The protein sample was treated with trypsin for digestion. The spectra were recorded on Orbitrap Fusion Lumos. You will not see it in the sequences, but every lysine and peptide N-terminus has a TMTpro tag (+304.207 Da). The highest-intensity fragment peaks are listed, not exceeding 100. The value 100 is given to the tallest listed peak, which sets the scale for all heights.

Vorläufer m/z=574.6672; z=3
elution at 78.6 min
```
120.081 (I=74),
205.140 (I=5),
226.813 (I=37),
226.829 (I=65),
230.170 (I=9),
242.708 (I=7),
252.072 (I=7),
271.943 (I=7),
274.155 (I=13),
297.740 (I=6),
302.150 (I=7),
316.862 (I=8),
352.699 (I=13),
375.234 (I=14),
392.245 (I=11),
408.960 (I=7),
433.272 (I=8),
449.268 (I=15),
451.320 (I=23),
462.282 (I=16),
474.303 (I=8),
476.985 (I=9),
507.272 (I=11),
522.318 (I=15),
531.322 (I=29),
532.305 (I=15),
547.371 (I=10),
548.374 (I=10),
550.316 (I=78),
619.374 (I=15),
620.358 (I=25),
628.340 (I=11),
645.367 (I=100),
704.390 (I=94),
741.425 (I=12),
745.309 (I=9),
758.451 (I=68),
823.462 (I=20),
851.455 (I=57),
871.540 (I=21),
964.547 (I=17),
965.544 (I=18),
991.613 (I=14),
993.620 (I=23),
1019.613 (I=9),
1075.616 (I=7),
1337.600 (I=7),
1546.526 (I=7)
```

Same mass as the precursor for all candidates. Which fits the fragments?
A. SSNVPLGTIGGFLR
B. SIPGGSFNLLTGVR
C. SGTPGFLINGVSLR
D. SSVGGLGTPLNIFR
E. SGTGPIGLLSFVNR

Candidate C, SGTPGFLINGVSLR. The number of matched b and y ions is 1 for A, 2 for B, 13 for C, 1 for D and 4 for E.

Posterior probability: 0.99
Fragment ions: 375.234 -> y3; 474.303 -> y4; 531.322 -> y5; 645.367 -> y6; 758.451 -> y7; 871.540 -> y8; 1075.616 -> y10; 392.245 -> b1; 449.268 -> b2; 550.316 -> b3; 704.390 -> b5; 851.455 -> b6; 964.547 -> b7; 628.340 -> y6-NH3; 741.425 -> y7-NH3; 532.305 -> b3-H2O; 522.318 -> a3; 823.462 -> a6; 302.150 -> internal PGF; 120.081 -> Imm-F; 965.544 -> b7 isotope